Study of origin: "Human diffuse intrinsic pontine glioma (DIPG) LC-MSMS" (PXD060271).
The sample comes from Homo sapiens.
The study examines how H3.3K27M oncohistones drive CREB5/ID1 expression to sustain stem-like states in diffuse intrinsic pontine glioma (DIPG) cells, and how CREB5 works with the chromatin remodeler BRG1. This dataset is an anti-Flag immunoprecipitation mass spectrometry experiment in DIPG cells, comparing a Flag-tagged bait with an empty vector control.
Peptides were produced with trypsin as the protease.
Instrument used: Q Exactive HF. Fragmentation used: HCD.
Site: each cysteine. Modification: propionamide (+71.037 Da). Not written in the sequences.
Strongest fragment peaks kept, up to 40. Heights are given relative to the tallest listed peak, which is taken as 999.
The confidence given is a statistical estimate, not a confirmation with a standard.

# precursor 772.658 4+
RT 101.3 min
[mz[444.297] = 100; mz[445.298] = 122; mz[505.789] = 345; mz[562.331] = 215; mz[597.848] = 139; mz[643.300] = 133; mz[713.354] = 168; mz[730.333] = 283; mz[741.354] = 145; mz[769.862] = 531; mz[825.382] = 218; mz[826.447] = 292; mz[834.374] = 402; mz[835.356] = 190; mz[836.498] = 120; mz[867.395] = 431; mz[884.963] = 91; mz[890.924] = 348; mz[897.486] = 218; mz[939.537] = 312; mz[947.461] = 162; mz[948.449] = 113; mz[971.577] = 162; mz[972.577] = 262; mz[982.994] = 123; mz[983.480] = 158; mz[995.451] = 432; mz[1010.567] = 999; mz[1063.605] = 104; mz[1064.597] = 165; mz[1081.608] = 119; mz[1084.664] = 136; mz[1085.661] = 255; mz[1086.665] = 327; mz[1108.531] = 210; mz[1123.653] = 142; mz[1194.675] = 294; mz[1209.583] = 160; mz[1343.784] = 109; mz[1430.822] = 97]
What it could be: {"VFHESILLAIALLEGGNTTIQHSFFCR": "confident"}
Calculated mass: 3086.6012 Da | Share of listed intensity explained: 69% | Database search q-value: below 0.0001 | Protein match: Inositol 1,4,5-trisphosphate-gated calcium channel ITPR1 (ITPR1, Q14643) | Residues: 1828-1854 | Measured neutral mass: 3086.603 Da | Order taken from the database: V1-I6, G16-T18, F24-R27
Explained peaks:
1010.567: b9
769.862: y13++
995.451: y7
867.395: y6
834.374: y14++
890.924: y15++
505.789: b9++
939.537: b8
1194.675: b11
826.447: b7
730.333: y5
825.382: y14-H2O++
562.331: b10++
1108.531: y8
713.354: b6
947.461: y16++
1209.583: y9
741.354: y12++
1123.653: b10
597.848: b11++
643.300: y4
982.994: y17++